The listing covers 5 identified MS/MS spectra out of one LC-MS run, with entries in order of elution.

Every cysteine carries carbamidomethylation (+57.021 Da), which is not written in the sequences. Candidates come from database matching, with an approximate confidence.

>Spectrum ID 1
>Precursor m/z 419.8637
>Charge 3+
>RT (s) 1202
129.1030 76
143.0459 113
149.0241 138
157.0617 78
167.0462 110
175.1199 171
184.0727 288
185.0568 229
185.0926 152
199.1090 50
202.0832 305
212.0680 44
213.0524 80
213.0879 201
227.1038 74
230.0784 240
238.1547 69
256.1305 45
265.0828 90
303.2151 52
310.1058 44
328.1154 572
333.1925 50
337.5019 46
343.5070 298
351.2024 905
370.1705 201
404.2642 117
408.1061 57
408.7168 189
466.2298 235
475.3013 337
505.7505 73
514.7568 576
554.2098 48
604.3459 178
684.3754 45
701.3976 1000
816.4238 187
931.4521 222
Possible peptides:
  NDPDDPEATKR	99%
Annotated peaks: [(701.3976, "y6"), (351.2024, "y6++"), (514.7568, "y9++"), (328.1154, "internal DPD"), (475.3013, "y4"), (202.0832, "a2"), (343.5070, "y9+++"), (230.0784, "b2"), (466.2298, "y8++"), (931.4521, "y8"), (213.0879, "internal DP"), (408.7168, "y7++"), (816.4238, "y7"), (604.3459, "y5"), (175.1199, "y1"), (185.0926, "internal DP-CO"), (404.2642, "y3"), (213.0524, "b2-NH3"), (227.1038, "internal PE"), (505.7505, "y9-H2O++"), (238.1547, "y4++"), (303.2151, "y2"), (199.1090, "internal PE-CO"), (554.2098, "internal PDDPE"), (684.3754, "y6-NH3"), (310.1058, "b3-NH3"), (212.0680, "b2-H2O")]

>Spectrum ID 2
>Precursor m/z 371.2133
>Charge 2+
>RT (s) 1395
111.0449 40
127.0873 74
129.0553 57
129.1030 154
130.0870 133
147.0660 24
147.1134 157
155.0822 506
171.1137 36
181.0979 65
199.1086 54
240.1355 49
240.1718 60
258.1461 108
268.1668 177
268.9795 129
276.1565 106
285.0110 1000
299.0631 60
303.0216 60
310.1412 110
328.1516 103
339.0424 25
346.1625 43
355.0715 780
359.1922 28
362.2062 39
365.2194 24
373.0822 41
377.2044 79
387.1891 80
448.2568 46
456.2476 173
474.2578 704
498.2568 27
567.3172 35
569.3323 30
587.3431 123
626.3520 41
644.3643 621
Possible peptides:
  PGLPTEK	99%
Annotated peaks: [(474.2578, "y4"), (644.3643, "y6"), (155.0822, "b2"), (268.1668, "b3"), (456.2476, "y4-H2O"), (147.1134, "y1"), (129.1030, "y1-H2O"), (130.0870, "y1-NH3"), (587.3431, "y5"), (310.1412, "internal PTE-H2O"), (258.1461, "y2-H2O"), (276.1565, "y2"), (328.1516, "internal PTE"), (377.2044, "y3"), (127.0873, "a2"), (181.0979, "internal PT-H2O"), (240.1718, "a3"), (199.1086, "internal PT"), (448.2568, "b5-H2O"), (626.3520, "y6-H2O"), (362.2062, "parent-H2O++"), (171.1137, "internal GL"), (569.3323, "y5-H2O"), (359.1922, "y3-H2O"), (365.2194, "b4")]

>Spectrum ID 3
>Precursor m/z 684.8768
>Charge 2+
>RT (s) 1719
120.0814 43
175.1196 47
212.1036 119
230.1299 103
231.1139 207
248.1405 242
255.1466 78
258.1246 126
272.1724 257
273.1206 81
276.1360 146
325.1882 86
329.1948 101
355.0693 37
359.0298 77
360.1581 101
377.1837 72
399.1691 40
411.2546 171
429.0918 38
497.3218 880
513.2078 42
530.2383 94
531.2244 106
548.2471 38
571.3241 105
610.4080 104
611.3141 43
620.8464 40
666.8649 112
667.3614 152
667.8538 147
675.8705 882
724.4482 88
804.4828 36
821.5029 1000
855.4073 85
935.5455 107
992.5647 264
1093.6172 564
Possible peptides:
  QFTGNPNIPKPR	99%
Annotated peaks: [(821.5029, "y7"), (675.8705, "parent-H2O++"), (497.3218, "y4"), (1093.6172, "y10"), (992.5647, "y9"), (272.1724, "y2"), (248.1405, "a2"), (411.2546, "y7++"), (276.1360, "b2"), (258.1246, "b2-H2O"), (212.1036, "internal NP"), (935.5455, "y8"), (531.2244, "b5-NH3"), (610.4080, "y5"), (360.1581, "b3-NH3"), (530.2383, "b5-H2O"), (724.4482, "y6"), (325.1882, "internal PNI"), (855.4073, "b8-NH3"), (273.1206, "internal TGN"), (255.1466, "y2-NH3"), (377.1837, "b3"), (175.1196, "y1"), (120.0814, "F immonium"), (620.8464, "y11++"), (548.2471, "b5"), (804.4828, "y7-NH3")]

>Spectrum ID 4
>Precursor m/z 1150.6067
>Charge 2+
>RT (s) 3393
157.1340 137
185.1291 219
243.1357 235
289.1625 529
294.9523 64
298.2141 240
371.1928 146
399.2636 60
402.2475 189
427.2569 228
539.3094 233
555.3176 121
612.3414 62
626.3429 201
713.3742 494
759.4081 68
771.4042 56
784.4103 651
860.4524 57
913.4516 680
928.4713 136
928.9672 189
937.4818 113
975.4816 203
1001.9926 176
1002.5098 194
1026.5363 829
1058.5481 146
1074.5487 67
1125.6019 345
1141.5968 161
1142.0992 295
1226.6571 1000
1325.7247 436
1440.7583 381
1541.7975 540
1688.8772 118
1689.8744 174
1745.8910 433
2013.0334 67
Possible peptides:
  ALLEQGFTDVTVLEASSHIGGR	99%
Annotated peaks: [(1226.6571, "y12"), (1026.5363, "y10"), (913.4516, "y9"), (784.4103, "y8"), (1541.7975, "y15"), (289.1625, "y3"), (713.3742, "y7"), (1325.7247, "y13"), (1745.8910, "y17"), (1440.7583, "y14"), (1125.6019, "y11"), (1142.0992, "parent-NH3++"), (298.2141, "b3"), (243.1357, "internal LE"), (539.3094, "y5"), (427.2569, "b4"), (185.1291, "b2"), (975.4816, "b9"), (626.3429, "y6"), (928.9672, "y18-NH3++"), (402.2475, "y4"), (1001.9926, "y19++"), (1689.8744, "y16 M+1"), (1141.5968, "parent-H2O++"), (1058.5481, "y20++"), (371.1928, "internal LEQ"), (157.1340, "a2"), (928.4713, "y18-H2O++"), (555.3176, "b5"), (1688.8772, "y16"), (937.4818, "y18++"), (759.4081, "b7"), (1074.5487, "b10"), (612.3414, "b6"), (399.2636, "a4"), (860.4524, "b8"), (771.4042, "y15++")]

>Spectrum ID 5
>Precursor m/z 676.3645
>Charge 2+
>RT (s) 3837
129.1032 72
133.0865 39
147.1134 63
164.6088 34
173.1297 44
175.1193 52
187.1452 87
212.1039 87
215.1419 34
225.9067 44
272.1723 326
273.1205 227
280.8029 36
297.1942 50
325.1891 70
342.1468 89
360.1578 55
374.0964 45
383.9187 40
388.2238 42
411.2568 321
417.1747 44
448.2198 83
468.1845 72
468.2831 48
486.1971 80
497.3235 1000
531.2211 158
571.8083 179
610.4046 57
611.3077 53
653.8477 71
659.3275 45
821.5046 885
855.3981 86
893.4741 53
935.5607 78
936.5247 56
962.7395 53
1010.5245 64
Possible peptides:
  (pyro)-QFTGNPNIPKPR	99%
Annotated peaks: [(497.3235, "y4"), (821.5046, "y7"), (272.1723, "y2"), (411.2568, "y7++"), (273.1205, "internal TGN"), (531.2211, "b5"), (342.1468, "b3-H2O"), (212.1039, "internal NP"), (855.3981, "b8"), (935.5607, "y8"), (325.1891, "internal PNI"), (610.4046, "y5"), (360.1578, "b3"), (175.1193, "y1"), (468.2831, "y8++"), (417.1747, "b4")]

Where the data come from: The sample derives from Homo sapiens. Digest: trypsin. The fragments were produced by HCD.